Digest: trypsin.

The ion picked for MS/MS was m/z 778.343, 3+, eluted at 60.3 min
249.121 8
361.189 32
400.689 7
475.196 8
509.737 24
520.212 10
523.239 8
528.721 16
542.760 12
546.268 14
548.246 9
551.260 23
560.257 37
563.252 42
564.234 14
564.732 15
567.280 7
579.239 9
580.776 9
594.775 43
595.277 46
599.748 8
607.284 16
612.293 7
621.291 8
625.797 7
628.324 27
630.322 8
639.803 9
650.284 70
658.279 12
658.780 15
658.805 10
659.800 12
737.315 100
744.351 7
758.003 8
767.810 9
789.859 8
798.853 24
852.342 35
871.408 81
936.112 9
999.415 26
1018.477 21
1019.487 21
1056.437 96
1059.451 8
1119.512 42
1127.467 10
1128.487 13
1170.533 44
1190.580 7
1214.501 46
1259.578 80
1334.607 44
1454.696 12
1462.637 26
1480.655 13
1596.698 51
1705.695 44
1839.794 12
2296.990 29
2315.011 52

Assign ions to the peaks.
737.315 (y6) | 1056.437 (y9) | 871.408 (b9) | 1259.578 (b13-H2O) | 650.284 (y5) | 1596.698 (b16) | 1214.501 (y11) | 595.277 (b12-NH3²⁺) | 1334.607 (b14) | 1705.695 (y16) | 594.775 (b12-H2O²⁺) | 563.252 (y4) | 1119.512 (b11) | 560.257 (b11²⁺) | 852.342 (y7) | 361.189 (y2) | 628.324 (b6) | 999.415 (y8) | 509.737 (b10²⁺) | 798.853 (b16²⁺) | 551.260 (b11-H2O²⁺) | 1019.487 (b10 13C) | 1018.477 (b10) | 528.721 (y9²⁺) | 564.732 (y10²⁺ 13C) | 658.780 (y12²⁺ 13C) | 564.234 (y10²⁺) | 1839.794 (b19-H2O) | 658.279 (y12²⁺) | 1127.467 (y10) | 520.212 (y9-NH3²⁺) | 658.805 (b14-H2O²⁺) | 789.859 (b16-H2O²⁺) | 249.121 (FT internal) | 400.689 (b8²⁺)

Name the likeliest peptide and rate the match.
KDDLGVDGAFTSAGFDSSSDWR [firm]

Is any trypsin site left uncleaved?
1 missed, following K1.